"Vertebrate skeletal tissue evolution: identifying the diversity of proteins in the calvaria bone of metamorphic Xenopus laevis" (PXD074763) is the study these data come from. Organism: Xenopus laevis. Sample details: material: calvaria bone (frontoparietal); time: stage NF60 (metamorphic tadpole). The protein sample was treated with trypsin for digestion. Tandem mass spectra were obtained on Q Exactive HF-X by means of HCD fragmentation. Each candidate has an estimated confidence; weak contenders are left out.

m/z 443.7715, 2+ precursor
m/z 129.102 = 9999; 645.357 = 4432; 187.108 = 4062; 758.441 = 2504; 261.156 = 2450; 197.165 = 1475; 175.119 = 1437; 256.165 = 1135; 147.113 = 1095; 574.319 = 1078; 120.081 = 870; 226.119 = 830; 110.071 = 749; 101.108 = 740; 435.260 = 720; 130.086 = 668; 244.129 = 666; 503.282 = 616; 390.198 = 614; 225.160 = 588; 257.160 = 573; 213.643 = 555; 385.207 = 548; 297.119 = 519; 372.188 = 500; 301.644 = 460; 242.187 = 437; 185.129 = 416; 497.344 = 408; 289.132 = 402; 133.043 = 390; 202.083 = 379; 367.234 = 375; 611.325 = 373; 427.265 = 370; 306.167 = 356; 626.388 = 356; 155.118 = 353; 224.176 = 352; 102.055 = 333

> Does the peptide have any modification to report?
None.

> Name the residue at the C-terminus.
Lysine, i.e. K.

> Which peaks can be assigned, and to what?
y1 +K (147.113); y2 +N (261.156); y3 +E (390.198); y4 +L (503.282); y5 +A (574.319); y6 +A (645.357); y7 +L (758.441); b2 +KL (242.187); b5 +AAL (497.344); b6 +E (626.388); y1-18 (129.102); y1-17 (130.086); y2-17 (244.129); y3-18 (372.188); b2-18 (224.176); b2-17 (225.160); b4-17 (367.234); a1 (101.108); precursor-17(2+) (435.260); int(LA) (185.129); int(LAA) (256.165); int(AALE) (385.207); Imm-E (102.055)

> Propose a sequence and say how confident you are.
KLAALENK
Certainty: 99%
Other possibilities: none in contention

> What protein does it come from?
Matrilin-1 (matn1.L, Q7SYT5), residues 480 to 487 (shared; other genes: 1).

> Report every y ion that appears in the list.
y1, y2, y3, y4, y5, y6 and y7.